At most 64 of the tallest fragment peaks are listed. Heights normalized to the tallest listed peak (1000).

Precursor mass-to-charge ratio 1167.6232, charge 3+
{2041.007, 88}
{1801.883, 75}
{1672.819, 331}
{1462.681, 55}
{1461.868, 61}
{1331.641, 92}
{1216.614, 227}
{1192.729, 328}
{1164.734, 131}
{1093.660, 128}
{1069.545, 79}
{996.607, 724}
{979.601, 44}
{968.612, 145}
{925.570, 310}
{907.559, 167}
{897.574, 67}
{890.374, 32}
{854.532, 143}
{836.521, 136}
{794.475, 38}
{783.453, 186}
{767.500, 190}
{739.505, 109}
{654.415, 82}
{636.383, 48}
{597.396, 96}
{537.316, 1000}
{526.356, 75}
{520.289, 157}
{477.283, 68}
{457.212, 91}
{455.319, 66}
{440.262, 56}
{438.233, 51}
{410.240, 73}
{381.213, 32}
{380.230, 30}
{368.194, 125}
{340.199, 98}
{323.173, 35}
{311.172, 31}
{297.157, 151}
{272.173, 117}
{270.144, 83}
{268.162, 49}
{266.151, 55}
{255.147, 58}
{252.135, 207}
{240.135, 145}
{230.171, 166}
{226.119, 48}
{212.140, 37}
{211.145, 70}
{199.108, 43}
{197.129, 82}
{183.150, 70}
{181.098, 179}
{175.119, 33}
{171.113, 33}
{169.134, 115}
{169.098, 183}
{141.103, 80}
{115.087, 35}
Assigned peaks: 175.119 = y1 +R, 272.173 = y2 +P, 440.262 = y4 +PA, 537.316 = y5 +P, 636.383 = y6 +V, 783.453 = y7 +F, 1069.545 = y10 +GND, 1216.614 = y11 +F, 1331.641 = y12 +D, 1462.681 = y13 +M, 1672.819 = y15 +PL, 455.319 = b2 +K(tmt)P, 526.356 = b3 +A, 597.396 = b4 +A, 654.415 = b5 +G, 767.500 = b6 +L, 854.532 = b7 +S, 925.570 = b8 +A, 996.607 = b9 +A, 1093.660 = b10 +P, 1192.729 = b11 +V, 1461.868 = b14 +PTA, 255.147 = y2-NH3, 520.289 = y5-NH3, 836.521 = b7-H2O, 907.559 = b8-H2O, 739.505 = a6, 897.574 = a8, 968.612 = a9, 1164.734 = a11, 141.103 = PA-CO internal, 169.098 = PA internal, 169.134 = PV-CO internal, 171.113 = GL internal, 181.098 = PT-H2O internal, 183.150 = PL-CO internal, 197.129 = PV internal, 199.108 = PT internal, 211.145 = PL internal, 226.119 = GAP internal, 240.135 = PAA internal, 252.135 = PTA-H2O internal, 266.151 = PPA internal, 270.144 = PTA internal, 297.157 = PAAG internal, 311.172 = APAA internal, 368.194 = PAAGA internal, 410.240 = PAAGL internal, 438.233 = PTAPA internal, 457.212 = PLMD internal, 230.171 = intact tag
First choice: K(tmt)PAAGLSAAPVPTAPAAGAPLMDFGNDFVPPAPR (firm)
Chemical formula: C157[13C]4H251N40[15N]O44S
Theoretical neutral mass: 3499.8489 Da
Bonds covered: 22 of 33
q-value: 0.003
From protein: Reticulon-4 (RTN4, Q9NQC3)
Location: 58-91
Species: Homo sapiens

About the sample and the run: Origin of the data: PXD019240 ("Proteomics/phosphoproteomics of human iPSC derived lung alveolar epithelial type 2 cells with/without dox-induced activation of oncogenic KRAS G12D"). The sample analysed here came from Homo sapiens. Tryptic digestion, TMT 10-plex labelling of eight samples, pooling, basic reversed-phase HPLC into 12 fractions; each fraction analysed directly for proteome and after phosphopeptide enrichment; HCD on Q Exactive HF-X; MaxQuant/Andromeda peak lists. Conditions of this sample: strain: iPSC line with NKX2-1 GFP and SFTPC tdTomato reporters; material: iPSC-derived alveolar epithelial type 2 cells; genotype: doxycycline-inducible KRAS G12D in AAVS1; extract: whole proteome; tmt mix: doxycycline vs vehicle. Enzyme: trypsin. MS used: Q Exactive HF-X. The software merged each recognised isotope cluster into one peak at charge 1.